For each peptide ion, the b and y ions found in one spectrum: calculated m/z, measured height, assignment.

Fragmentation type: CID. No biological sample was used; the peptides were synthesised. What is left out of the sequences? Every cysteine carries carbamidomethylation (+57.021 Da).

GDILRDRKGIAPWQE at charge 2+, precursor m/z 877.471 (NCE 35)
555.3250:0.020 <b5>;
559.2511:0.050 <y4>;
598.3489:0.030 <b11 2+>;
630.2882:0.030 <y5>;
670.3519:0.130 <b6>;
678.3625:0.020 <y11 2+>;
734.9046:0.020 <y12 2+>;
739.9150:0.040 <b13 2+>;
743.3723:0.020 <y6>;
791.4467:1.000 <y13 2+>;
803.9443:0.200 <b14 2+>;
826.4530:0.020 <b7>;
848.9601:0.030 <y14 2+>;
928.4887:0.030 <y8>;
954.5479:0.020 <b8>;
1084.5898:0.180 <y9>;
1195.6906:0.020 <b11>;
1199.6167:0.040 <y10>

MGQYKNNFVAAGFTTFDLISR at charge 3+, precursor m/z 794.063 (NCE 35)
244.6632:0.030 <y4 2+>;
262.1510:0.180 <y2>;
302.1767:0.010 <y5 2+>;
317.1278:0.040 <b3>;
375.2350:0.110 <y3>;
418.6896:0.020 <b7 2+>;
426.2347:0.030 <y7 2+>;
476.7585:0.040 <y8 2+>;
480.1911:0.070 <b4>;
488.3191:0.140 <y4>;
492.2238:0.020 <b8 2+>;
541.7581:0.050 <b9 2+>;
550.2928:0.060 <y9 2+>;
577.2766:0.110 <b10 2+>;
578.8035:0.060 <y10 2+>;
603.3461:0.320 <y5>;
608.2861:0.060 <b5>;
612.7952:0.170 <b11 2+>;
614.3220:0.120 <y11 2+>;
641.3058:0.280 <b12 2+>;
649.8406:0.110 <y12 2+>;
699.3748:0.080 <y13 2+>;
714.8401:0.230 <b13 2+>;
722.3290:0.090 <b6>;
750.4145:0.550 <y6>;
765.3639:0.560 <b14 2+>;
772.9090:0.200 <y14 2+>;
815.8878:0.110 <b15 2+>;
836.3719:0.060 <b7>;
851.4622:0.440 <y7>;
886.9520:0.030 <y16 2+>;
889.4219:0.180 <b16 2+>;
946.9354:0.260 <b17 2+>;
950.9995:0.100 <y17 2+>;
952.5098:0.510 <y8>;
983.4404:0.090 <b8>;
1003.4775:0.240 <b18 2+>;
1032.5311:0.060 <y18 2+>;
1060.0195:1.000 <b19 2+>;
1082.5088:0.150 <b9>;
1096.5604:0.020 <y19 2+>;
1099.5782:0.300 <y9>;
1103.5355:0.400 <b20 2+>;
1125.0712:0.050 <y20 2+>;
1153.5459:0.060 <b10>;
1156.5997:0.350 <y10>;
1224.5830:0.040 <b11>;
1227.6368:0.120 <y11>;
1281.6045:0.060 <b12>;
1298.6740:0.070 <y12>

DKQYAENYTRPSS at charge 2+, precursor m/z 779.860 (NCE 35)
244.1292:0.060 <b2>;
372.1878:0.140 <b3>;
446.2358:1.000 <y4>;
512.7383:0.010 <y9 2+>;
535.2511:0.120 <b4>;
547.2834:0.530 <y5>;
606.2882:0.180 <b5>;
658.2993:0.080 <y11 2+>;
683.8229:0.020 <b11 2+>;
710.3468:0.380 <y6>;
722.3468:0.940 <y12 2+>;
727.3389:0.120 <b12 2+>;
735.3308:0.280 <b6>;
824.3897:0.620 <y7>;
849.3737:0.090 <b7>;
953.4323:0.600 <y8>;
1012.4371:0.180 <b8>;
1024.4694:0.890 <y9>;
1113.4847:0.440 <b9>;
1187.5327:0.900 <y10>;
1315.5913:0.330 <y11>

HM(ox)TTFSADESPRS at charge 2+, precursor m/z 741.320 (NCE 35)
285.1016:0.220 <b2>;
359.2037:0.110 <y3>;
386.1493:0.040 <b3>;
424.6909:0.010 <y8 2+>;
446.2358:0.290 <y4>;
487.1969:0.030 <b4>;
575.2784:0.710 <y5>;
634.2654:0.080 <b5>;
672.7905:0.140 <y12 2+>;
688.7986:0.120 <b12 2+>;
690.3053:0.160 <y6>;
721.2974:0.030 <b6>;
761.3424:0.150 <y7>;
792.3345:0.040 <b7>;
848.3745:0.420 <y8>;
907.3615:0.400 <b8>;
995.4429:0.260 <y9>;
1036.4041:0.170 <b9>;
1096.4906:0.310 <y10>;
1123.4360:0.060 <b10>;
1197.5382:1.000 <y11>;
1344.5736:0.210 <y12>

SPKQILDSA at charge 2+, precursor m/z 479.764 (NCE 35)
177.0870:0.200 <y2>;
185.0921:0.030 <b2>;
277.6685:0.020 <b5 2+>;
292.1139:0.140 <y3>;
313.1870:0.030 <b3>;
334.2105:0.040 <b6 2+>;
387.7214:0.020 <y7 2+>;
391.7240:0.230 <b7 2+>;
405.1980:0.120 <y4>;
435.2400:1.000 <b8 2+>;
436.2478:0.050 <y8 2+>;
441.2456:0.040 <b4>;
518.2820:0.030 <y5>;
554.3297:0.290 <b5>;
646.3406:0.030 <y6>;
667.4138:0.600 <b6>;
774.4356:0.030 <y7>;
782.4407:0.520 <b7>;
869.4727:0.030 <b8>

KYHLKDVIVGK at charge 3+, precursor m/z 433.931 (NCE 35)
147.1128:0.098 <y1>;
204.1343:0.141 <y2>;
208.6470:0.033 <y4 2+>;
215.1159:0.043 <b3 2+>;
258.1812:0.022 <y5 2+>;
271.6579:0.022 <b4 2+>;
292.1656:0.043 <b2>;
303.2027:0.228 <y3>;
315.6947:0.022 <y6 2+>;
335.7054:0.163 <b5 2+>;
379.7422:0.196 <y7 2+>;
393.2189:0.098 <b6 2+>;
416.2867:0.511 <y4>;
436.2842:0.033 <y8 2+>;
442.7531:0.174 <b7 2+>;
499.2951:0.163 <b8 2+>;
504.8137:0.359 <y9 2+>;
515.3552:0.304 <y5>;
542.3085:0.261 <b4>;
548.8293:0.152 <b9 2+>;
577.3400:0.413 <b10 2+>;
586.3453:1.000 <y10 2+>;
630.3821:0.707 <y6>;
670.4035:0.043 <b5>;
758.4771:0.087 <y7>;
785.4304:0.011 <b6>;
871.5612:0.054 <y8>

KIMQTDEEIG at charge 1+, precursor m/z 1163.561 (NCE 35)
501.2854:0.020 <b4>;
602.3331:0.020 <b5>;
717.3600:0.190 <b6>;
791.3417:0.020 <y7>;
846.4026:0.120 <b7>;
922.3823:0.040 <y8>;
975.4452:0.410 <b8>;
1035.4663:0.010 <y9>;
1088.5293:1.000 <b9>

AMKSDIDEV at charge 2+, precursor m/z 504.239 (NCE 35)
203.0849:0.150 <b2>;
247.1288:0.070 <y2>;
331.1798:0.110 <b3>;
362.1558:0.210 <y3>;
381.1786:0.080 <b7 2+>;
445.6998:0.940 <b8 2+>;
468.7208:0.130 <y8 2+>;
475.2399:0.090 <y4>;
533.2388:0.080 <b5>;
590.2668:0.020 <y5>;
646.3229:0.510 <b6>;
677.2988:0.170 <y6>;
761.3498:0.430 <b7>;
805.3938:0.480 <y7>;
890.3924:1.000 <b8>;
936.4343:0.020 <y8>

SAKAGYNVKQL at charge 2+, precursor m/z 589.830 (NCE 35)
260.1605:0.100 <y2>;
287.1714:0.050 <b3>;
301.1870:0.010 <y5 2+>;
346.6718:0.030 <b7 2+>;
358.2085:0.210 <b4>;
382.7187:0.040 <y6 2+>;
388.2554:0.170 <y3>;
396.2060:0.020 <b8 2+>;
411.2294:0.040 <y7 2+>;
415.2299:0.140 <b5>;
460.2534:0.120 <b9 2+>;
487.3239:0.120 <y4>;
510.7955:0.450 <y9 2+>;
524.2827:1.000 <b10 2+>;
546.3140:0.280 <y10 2+>;
578.2933:0.080 <b6>;
601.3668:0.050 <y5>;
692.3362:0.060 <b7>;
764.4301:0.050 <y6>;
791.4046:0.250 <b8>;
821.4516:0.210 <y7>;
892.4887:0.310 <y8>;
919.4996:0.600 <b9>;
1020.5837:0.020 <y9>;
1047.5582:0.040 <b10>

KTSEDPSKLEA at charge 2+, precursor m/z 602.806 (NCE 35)
219.0975:0.010 <y2>;
230.1499:0.020 <b2>;
317.1819:0.020 <b3>;
332.1816:0.050 <y3>;
380.1978:0.010 <y7 2+>;
437.2193:0.010 <b8 2+>;
444.7191:0.030 <y8 2+>;
446.2245:0.050 <b4>;
460.2766:0.050 <y4>;
488.2351:0.010 <y9 2+>;
493.7613:0.160 <b9 2+>;
538.7590:0.050 <y10 2+>;
547.3086:0.030 <y5>;
558.2826:1.000 <b10 2+>;
561.2515:0.730 <b5>;
644.3614:0.650 <y6>;
658.3043:0.030 <b6>;
745.3363:0.080 <b7>;
759.3883:0.090 <y7>;
873.4312:0.290 <b8>;
888.4309:0.030 <y8>;
975.4630:0.120 <y9>;
986.5153:0.170 <b9>;
1076.5106:0.200 <y10>

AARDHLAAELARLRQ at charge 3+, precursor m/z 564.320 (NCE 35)
276.1379:0.071 <b5 2+>;
299.1826:0.071 <b3>;
332.6799:0.429 <b6 2+>;
368.1985:0.714 <b7 2+>;
378.7456:0.928 <y6 2+>;
403.7170:0.357 <b8 2+>;
414.2096:0.500 <b4>;
416.2616:0.214 <y3>;
468.2383:0.714 <b9 2+>;
514.3040:0.286 <y9 2+>;
524.7803:0.286 <b10 2+>;
551.2685:0.571 <b5>;
570.8460:0.143 <y10 2+>;
638.3495:0.286 <b12 2+>;
639.3755:1.000 <y11 2+>;
643.3998:0.143 <y5>;
664.3525:0.214 <b6>;
694.8915:0.143 <b13 2+>;
696.8890:1.000 <y12 2+>;
735.3896:0.143 <b7>;
772.9421:0.928 <b14 2+>;
806.4268:0.143 <b8>;
935.4694:0.429 <b9>